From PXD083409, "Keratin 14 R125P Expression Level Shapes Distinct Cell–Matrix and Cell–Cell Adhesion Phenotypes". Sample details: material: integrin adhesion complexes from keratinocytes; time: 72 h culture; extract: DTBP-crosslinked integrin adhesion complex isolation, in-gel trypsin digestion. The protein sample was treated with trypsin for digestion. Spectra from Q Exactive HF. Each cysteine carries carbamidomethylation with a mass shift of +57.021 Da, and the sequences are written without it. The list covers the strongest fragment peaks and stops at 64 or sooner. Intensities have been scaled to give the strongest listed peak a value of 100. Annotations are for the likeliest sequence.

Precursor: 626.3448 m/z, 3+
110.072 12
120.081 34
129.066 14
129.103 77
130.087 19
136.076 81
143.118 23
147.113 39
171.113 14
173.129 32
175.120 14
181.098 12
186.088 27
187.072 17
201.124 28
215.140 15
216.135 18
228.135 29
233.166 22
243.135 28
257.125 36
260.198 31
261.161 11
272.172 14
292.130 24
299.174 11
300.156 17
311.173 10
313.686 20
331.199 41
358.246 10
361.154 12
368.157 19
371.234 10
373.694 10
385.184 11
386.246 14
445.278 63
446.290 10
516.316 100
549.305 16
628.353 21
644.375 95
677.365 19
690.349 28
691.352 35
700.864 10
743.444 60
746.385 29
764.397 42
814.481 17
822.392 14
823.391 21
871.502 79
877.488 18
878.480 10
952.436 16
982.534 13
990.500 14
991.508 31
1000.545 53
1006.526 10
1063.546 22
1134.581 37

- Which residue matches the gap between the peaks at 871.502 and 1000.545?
  The gap comes to 129.043. The residue that fits is glutamate (E), residue mass 129.043.

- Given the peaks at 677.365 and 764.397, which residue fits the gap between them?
  The residue matching the gap of 87.032 is serine (S), residue mass 87.032.

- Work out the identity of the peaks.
  129.07 → internal GA
129.10 → y1-H2O
130.09 → y1-NH3
136.08 → Y immonium
143.12 → internal GI-CO
147.11 → y1
171.11 → internal GI
173.13 → internal SL-CO
186.09 → internal GQ
187.07 → internal EG
201.12 → internal SL
215.14 → internal LE-CO
216.14 → b2
228.14 → internal VQ
243.14 → internal LE
257.13 → internal QAG
260.20 → y2
292.13 → internal YQ
299.17 → internal AVQ
300.16 → internal LEG
371.23 → y3-NH3
373.69 → b7-H2O^2
385.18 → internal QAGQ
445.28 → y4
516.32 → y5
549.31 → b5
644.38 → y6
677.37 → b6
743.44 → y7
764.40 → b7
814.48 → y8
871.50 → y9
877.49 → b8
982.53 → y10-H2O
1000.55 → y10
1006.53 → b9
1063.55 → b10
1134.58 → b11

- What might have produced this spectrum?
  SKGIYQSLEGAVQAGQLK, probability 99%